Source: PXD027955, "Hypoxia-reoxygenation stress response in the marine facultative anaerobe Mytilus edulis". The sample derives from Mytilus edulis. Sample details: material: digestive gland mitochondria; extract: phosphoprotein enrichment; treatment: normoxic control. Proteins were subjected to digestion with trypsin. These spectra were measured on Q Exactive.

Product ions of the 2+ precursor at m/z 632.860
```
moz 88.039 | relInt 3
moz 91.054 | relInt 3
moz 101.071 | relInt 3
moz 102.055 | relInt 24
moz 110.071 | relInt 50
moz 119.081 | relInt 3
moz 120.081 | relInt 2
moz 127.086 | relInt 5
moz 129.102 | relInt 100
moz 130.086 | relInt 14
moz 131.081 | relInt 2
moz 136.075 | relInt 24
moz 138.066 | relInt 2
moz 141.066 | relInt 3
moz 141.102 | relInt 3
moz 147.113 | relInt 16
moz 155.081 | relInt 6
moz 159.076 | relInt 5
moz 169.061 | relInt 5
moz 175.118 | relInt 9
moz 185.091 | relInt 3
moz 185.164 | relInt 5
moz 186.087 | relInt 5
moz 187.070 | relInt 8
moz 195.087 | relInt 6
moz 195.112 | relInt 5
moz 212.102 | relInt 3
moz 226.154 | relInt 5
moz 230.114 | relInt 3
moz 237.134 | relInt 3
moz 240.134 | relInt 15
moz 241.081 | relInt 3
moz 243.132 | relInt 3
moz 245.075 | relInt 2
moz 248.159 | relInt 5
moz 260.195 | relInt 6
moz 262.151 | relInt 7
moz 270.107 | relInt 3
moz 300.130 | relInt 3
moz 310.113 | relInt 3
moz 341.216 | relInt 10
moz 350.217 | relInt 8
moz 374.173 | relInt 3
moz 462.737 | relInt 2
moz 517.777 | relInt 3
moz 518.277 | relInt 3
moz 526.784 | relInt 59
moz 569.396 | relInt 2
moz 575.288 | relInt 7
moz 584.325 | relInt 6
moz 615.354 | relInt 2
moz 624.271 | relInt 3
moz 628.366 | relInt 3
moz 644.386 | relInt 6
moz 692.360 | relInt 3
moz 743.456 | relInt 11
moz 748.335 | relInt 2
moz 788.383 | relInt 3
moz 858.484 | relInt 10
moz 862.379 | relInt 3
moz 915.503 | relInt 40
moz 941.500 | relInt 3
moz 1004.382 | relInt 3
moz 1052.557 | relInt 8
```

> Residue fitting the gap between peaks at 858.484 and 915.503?
Gap of 57.019 observed, consistent with residue mass 57.021 for glycine (G).

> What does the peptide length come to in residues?
Its length is 11 residues.

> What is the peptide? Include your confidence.
LVHGDVFRPPK
How sure: secure, 99%

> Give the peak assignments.
129.102 = y1-H2O, 526.784 = y9++, 110.071 = H immonium, 915.503 = y8, 147.113 = y1, 130.086 = y1-NH3, 743.456 = y6, 341.216 = y3, 858.484 = y7, 1052.557 = y9, 350.217 = b3, 644.386 = y5, 195.087 = HG internal, 185.164 = a2, 226.154 = y2-H2O, 195.112 = PP internal, 237.134 = VH internal, 518.277 = y9-NH3++, 88.039 = D immonium, 310.113 = HGD internal, 517.777 = y9-H2O++, 120.081 = F immonium

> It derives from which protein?
Transmembrane 9 superfamily member (MEDL_4754, A0A8S3Q2D0), residues 91 to 101.

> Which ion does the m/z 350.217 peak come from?
The signal at m/z 350.217 corresponds to b3, namely the first 3 residues (LVH), charge 1+.

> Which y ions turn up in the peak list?
y1, y3, y5, y6, y7, y8 and y9.

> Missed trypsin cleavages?
No missed cleavages.